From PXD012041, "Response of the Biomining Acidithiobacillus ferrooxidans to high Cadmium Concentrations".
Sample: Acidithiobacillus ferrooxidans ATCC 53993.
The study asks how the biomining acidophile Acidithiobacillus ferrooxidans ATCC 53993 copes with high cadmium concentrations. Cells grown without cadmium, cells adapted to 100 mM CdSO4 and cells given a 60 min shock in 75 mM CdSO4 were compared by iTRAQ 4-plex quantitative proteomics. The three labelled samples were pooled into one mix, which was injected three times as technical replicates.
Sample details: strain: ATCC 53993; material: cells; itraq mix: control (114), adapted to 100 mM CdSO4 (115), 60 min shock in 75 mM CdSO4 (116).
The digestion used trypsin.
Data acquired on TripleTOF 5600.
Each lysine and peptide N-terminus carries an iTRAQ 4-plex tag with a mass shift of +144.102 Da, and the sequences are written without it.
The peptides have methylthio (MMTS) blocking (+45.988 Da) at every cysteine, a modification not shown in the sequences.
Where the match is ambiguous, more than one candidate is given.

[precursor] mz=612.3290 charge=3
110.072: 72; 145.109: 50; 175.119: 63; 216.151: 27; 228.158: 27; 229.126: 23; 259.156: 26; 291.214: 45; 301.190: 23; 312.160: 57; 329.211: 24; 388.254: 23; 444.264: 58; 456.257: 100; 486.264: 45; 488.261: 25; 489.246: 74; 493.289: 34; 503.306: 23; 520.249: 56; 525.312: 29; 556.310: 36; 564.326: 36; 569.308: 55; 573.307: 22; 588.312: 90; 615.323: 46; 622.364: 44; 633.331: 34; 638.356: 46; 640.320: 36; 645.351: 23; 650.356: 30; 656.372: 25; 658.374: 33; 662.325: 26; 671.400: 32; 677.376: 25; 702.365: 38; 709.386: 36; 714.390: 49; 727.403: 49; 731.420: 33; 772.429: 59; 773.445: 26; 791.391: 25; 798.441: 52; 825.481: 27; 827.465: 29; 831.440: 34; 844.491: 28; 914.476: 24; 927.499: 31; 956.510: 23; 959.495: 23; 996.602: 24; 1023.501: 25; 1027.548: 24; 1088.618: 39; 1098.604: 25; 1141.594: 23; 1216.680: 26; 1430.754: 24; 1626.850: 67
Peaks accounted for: 145.109 is cleaved tag; 175.119 is y1; 456.257 is b3-64; 503.306 is y4; 520.249 is b3; 615.323 is b4-18; 633.331 is b4; 656.372 is b5-64; 658.374 is y12^2+; 702.365 is b5-18; 714.390 is y6-17; 731.420 is y6; 772.429 is y14^2+; 798.441 is b7-64; 827.465 is y7-17; 844.491 is y7; 956.510 is y8-17; 1027.548 is y9-17; 1098.604 is y10-17; 1430.754 is y13
Best match: M[Oxidation]LDISAAEIVETARR
Confidence: 99%
Close rivals: none
PTMs: oxidation on M1
Molecular formula: C74[13C]3H135N22[15N]O26S
Calculated monoisotopic mass: 1833.9740 Da
Intensity explained: 34%
Bonds covered: 8 of 14
Protein: Small ribosomal subunit protein uS10 (rpsJ, B5ELX8)
Neutral mass: 1833.965 Da